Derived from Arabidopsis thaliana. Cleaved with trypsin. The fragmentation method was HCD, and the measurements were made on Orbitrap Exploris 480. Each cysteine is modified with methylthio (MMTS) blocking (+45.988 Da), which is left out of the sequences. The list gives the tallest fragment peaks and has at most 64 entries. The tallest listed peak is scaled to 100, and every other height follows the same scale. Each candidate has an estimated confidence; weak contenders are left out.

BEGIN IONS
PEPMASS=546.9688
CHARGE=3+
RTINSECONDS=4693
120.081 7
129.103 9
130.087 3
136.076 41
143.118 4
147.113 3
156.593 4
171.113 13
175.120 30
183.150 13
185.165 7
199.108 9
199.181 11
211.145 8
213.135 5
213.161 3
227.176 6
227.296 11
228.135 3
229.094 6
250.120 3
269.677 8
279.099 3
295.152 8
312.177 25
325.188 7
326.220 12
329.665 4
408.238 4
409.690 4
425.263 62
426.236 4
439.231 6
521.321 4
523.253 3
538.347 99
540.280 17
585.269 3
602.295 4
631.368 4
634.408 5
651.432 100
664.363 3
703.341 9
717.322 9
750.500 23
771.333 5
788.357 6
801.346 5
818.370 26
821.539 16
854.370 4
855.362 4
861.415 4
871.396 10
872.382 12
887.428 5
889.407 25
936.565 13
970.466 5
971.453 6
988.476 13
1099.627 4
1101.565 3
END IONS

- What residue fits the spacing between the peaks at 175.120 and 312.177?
  A residue mass of 137.059, that of histidine (H), matches the observed gap of 137.057.

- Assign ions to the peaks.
  136.076 -> immonium Y, 156.593 -> y2^2, 171.113 -> a2, 175.120 -> y1, 183.150 -> PL-CO internal, 185.165 -> VI-CO internal, 199.108 -> b2, 199.181 -> IL-CO internal, 211.145 -> PL internal, 213.135 -> y3^2, 213.161 -> VI internal, 227.176 -> IL internal, 228.135 -> LN internal, 229.094 -> NN internal, 269.677 -> y4^2, 279.099 -> YD internal, 295.152 -> y2-NH3, 312.177 -> y2, 325.188 -> PLN internal, 326.220 -> y5^2, 408.238 -> y3-NH3, 425.263 -> y3, 426.236 -> b4, 439.231 -> PLNN internal, 521.321 -> y4-NH3, 523.253 -> b5-NH3, 538.347 -> y4, 540.280 -> b5, 602.295 -> PLNNY internal, 634.408 -> y5-NH3, 651.432 -> y5, 664.363 -> y11^2, 703.341 -> b6, 717.322 -> PLNNYD internal, 750.500 -> y6, 801.346 -> b7-NH3, 818.370 -> b7, 821.539 -> y7, 861.415 -> a8, 871.396 -> b8-H2O, 872.382 -> b8-NH3, 889.407 -> b8, 936.565 -> y8, 970.466 -> b9-H2O, 971.453 -> b9-NH3, 988.476 -> b9, 1099.627 -> y9, 1101.565 -> b10

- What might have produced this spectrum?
  TPLNNYDAVILLHR (confidence 90%); PTLNNYDAVILLHR (confidence 10%)

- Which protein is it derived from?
  Nucleolar protein (At1g63810, Q0WVM5), residues 904 to 917 (other genes whose proteins hold it: 5).